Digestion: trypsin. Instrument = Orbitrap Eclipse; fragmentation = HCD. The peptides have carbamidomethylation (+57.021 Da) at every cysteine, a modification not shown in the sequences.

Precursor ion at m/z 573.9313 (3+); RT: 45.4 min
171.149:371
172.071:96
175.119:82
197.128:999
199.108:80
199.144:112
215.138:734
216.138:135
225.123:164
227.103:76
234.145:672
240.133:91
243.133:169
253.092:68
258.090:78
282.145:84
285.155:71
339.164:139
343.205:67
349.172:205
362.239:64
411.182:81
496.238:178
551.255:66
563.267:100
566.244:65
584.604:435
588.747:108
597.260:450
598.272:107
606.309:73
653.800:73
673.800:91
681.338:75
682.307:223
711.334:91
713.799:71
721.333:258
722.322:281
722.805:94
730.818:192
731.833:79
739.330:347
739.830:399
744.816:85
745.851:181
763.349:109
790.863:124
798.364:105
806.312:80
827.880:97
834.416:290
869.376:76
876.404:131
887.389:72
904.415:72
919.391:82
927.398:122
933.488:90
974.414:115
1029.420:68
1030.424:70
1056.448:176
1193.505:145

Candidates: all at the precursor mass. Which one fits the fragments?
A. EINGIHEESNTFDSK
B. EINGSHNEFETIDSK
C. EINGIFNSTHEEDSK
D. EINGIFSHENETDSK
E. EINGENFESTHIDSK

A
b and y ions with a match: 13 for A, 6 for B, 8 for C, 8 for D and 6 for E.

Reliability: 99%
Peaks accounted for:
m/z 215.138: a2
m/z 234.145: y2
m/z 597.260: y10++
m/z 739.830: y13++ iso1
m/z 739.330: y13++
m/z 682.307: y12++
m/z 349.172: y3
m/z 730.818: y13-NH3++
m/z 496.238: y4
m/z 1056.448: y9
m/z 243.133: b2
m/z 225.123: b2-H2O
m/z 1193.505: y10
m/z 339.164: b3-H2O
m/z 216.138: y2-H2O
m/z 927.398: y8
m/z 588.747: y10-NH3++
m/z 798.364: y7
m/z 172.071: internal NG
m/z 711.334: y6
m/z 673.800: y12-NH3++
m/z 653.800: y11++
m/z 904.415: b8-H2O
m/z 285.155: internal ING
Likely interfering peptide: VVKQPCPSESDMVIDEDKSK/4 at m/z 573.53, with b2 199.144, y3 362.239, y5 606.309, y6 721.333, y7 834.416, y8 933.488